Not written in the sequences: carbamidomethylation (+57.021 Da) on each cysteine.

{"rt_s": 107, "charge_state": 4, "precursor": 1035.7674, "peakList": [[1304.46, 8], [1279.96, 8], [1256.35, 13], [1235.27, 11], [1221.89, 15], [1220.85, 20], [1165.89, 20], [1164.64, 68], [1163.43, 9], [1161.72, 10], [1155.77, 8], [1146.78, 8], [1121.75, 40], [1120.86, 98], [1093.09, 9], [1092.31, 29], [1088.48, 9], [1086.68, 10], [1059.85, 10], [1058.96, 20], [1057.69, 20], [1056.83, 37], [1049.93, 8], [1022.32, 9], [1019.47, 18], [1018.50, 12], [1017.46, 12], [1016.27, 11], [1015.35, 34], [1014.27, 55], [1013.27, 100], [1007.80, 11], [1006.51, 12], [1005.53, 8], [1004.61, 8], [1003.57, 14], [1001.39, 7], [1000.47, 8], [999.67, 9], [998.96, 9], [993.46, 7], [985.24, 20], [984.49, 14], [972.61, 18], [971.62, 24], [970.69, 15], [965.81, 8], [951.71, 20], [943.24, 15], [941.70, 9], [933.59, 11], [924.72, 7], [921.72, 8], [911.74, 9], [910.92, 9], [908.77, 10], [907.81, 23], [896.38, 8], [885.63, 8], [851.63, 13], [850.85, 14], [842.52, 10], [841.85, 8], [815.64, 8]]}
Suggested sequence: LAVVSTANQDSPLM[+15.9949]GEAISGASGFPILGLDVW[+3.9949]EHAYYLK
Match confidence: outside chance
Neutral mass: 4139.040 Da
Peak identities:
- 1013.27: y17++
- 1056.83: y18++
- 1092.31: y19++
- 1120.86: y20++
- 1220.85: y22++
- 1256.35: y23++

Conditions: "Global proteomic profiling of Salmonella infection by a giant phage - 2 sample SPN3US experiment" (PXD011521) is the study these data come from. Enzymatic digestion was performed using trypsin. What were the spectra measured on? LTQ Orbitrap Velos. Fragment m/z values are accurate only to about 0.5.